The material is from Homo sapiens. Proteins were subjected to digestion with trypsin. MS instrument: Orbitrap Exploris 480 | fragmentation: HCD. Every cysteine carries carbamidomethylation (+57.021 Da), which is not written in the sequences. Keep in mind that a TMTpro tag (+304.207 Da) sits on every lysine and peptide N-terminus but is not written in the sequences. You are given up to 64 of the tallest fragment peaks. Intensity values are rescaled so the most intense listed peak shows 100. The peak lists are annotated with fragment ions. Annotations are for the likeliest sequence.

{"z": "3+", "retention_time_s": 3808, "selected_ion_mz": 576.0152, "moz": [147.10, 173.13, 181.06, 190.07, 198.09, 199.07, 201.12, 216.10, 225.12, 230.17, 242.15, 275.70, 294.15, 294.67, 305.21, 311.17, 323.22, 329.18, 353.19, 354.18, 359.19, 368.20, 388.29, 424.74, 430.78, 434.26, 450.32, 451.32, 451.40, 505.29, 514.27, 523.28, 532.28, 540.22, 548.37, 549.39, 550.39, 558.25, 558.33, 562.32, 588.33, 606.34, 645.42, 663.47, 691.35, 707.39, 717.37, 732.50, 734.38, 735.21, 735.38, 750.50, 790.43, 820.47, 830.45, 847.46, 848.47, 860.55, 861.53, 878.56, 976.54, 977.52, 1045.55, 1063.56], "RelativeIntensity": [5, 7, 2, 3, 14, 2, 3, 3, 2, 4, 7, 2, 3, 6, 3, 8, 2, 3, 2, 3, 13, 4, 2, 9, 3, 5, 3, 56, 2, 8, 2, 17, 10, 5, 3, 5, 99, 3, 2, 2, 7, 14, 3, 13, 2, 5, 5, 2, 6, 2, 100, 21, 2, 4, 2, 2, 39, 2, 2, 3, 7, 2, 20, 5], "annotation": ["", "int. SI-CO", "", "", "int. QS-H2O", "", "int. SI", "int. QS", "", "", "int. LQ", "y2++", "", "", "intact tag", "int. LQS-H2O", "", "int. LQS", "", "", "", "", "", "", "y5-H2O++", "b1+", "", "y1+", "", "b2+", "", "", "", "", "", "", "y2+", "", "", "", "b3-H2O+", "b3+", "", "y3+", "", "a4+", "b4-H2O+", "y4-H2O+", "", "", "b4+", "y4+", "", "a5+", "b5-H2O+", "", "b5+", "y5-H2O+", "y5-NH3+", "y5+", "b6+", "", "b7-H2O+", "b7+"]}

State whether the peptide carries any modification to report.
No, none.

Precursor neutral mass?
The value is 1725.024 Da, the product of (m/z − 1.00728) and 3.

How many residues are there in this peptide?
10 residues in total.

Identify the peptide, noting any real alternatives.
EATELQSIVK, high, 99%